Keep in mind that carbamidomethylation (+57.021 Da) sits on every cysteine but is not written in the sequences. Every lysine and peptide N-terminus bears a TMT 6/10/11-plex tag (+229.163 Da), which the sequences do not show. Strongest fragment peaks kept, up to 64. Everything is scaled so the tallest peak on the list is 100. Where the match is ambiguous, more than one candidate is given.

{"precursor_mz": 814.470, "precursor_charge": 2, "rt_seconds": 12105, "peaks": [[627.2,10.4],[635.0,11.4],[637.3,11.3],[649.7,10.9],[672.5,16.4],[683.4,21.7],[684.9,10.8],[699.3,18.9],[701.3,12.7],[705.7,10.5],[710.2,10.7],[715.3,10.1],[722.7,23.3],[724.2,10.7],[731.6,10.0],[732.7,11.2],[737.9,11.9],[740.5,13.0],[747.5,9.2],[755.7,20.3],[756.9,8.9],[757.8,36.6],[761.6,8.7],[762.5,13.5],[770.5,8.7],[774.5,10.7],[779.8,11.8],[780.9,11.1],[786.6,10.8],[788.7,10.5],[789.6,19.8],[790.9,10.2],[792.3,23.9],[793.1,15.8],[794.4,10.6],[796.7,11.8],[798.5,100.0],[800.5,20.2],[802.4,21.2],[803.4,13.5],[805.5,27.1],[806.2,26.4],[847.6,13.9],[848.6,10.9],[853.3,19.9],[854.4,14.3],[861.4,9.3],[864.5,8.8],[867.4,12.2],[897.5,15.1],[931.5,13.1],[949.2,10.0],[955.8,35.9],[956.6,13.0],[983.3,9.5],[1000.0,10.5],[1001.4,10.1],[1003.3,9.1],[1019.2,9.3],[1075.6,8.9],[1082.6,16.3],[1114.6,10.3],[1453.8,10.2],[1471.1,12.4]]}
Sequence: GQVLLVGELWER
ID confidence: 90%
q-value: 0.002
Organism: Rattus norvegicus
Neutral mass: 1626.925 Da
Interpreted peaks:
parent-H2O++	805.5
y6+	789.6
b5+	740.5
y9+	1114.6
b11+	1453.8
y8+	1001.4

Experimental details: Sample species: Rattus norvegicus. The peptides result from digestion with trypsin. Spectra were acquired by CID fragmentation; the instrument was Orbitrap Fusion Lumos. Fragment m/z values are accurate only to about 0.5.